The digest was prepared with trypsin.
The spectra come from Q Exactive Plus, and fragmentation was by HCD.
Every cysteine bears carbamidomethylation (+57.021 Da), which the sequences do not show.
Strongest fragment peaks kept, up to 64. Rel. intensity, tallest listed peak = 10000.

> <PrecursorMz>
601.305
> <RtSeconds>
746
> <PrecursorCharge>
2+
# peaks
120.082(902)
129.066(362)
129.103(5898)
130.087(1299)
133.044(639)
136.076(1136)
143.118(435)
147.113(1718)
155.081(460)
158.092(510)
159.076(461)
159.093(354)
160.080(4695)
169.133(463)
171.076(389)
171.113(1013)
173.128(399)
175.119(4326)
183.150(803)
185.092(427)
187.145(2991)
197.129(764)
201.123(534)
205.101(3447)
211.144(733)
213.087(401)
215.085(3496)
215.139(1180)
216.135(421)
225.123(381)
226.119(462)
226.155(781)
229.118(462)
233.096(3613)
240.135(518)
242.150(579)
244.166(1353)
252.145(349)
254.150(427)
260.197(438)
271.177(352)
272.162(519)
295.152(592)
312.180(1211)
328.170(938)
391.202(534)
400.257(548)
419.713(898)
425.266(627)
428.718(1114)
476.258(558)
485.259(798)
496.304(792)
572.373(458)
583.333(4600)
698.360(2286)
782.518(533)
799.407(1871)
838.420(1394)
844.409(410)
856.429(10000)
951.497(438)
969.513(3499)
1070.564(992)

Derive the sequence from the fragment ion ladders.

With a charge of 2+, the precursor at m/z 601.305 amounts to 1200.595 Da as a neutral molecule.

Stepping through the y ions from the C-terminus, beginning from water plus a proton (19.018):
y1 175.119: +156.101 = R
y2 312.180: +137.061 = H
y3 425.266: +113.086 = L/I
y4 496.304: +71.038 = A
y5 583.333: +87.029 = S
y6 698.360: +115.027 = D
y7 799.407: +101.047 = T
y8 856.429: +57.022 = G
y9 969.513: +113.084 = L/I
y10 1070.564: +101.051 = T
MH+ - last y ion: 131.04 = M

MTIGTDSALHR is the matched peptide, and its calculated mass is 1200.592 Da. The steps do not tell L from I, so the letters chosen there are not shown by the ladders.

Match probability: 99%
Identified fragments: 143.118 (int IG-CO), 158.092 (y1-NH3+), 159.076 (int GT), 171.113 (int IG), 175.119 (y1+), 187.145 (int TI-CO), 197.129 (int TI-H2O), 205.101 (a2+), 215.085 (b2-H2O+), 215.139 (int TI), 233.096 (b2+), 254.150 (int TIG-H2O), 272.162 (int TIG), 295.152 (y2-NH3+), 312.180 (y2+), 328.170 (b3-H2O+), 391.202 (y7-H2O++), 419.713 (y8-H2O++), 425.266 (y3+), 428.718 (y8++), 476.258 (y9-H2O++), 485.259 (y9++), 496.304 (y4+), 583.333 (y5+), 698.360 (y6+), 799.407 (y7+), 838.420 (y8-H2O+), 856.429 (y8+), 951.497 (y9-H2O+), 969.513 (y9+), 1070.564 (y10+)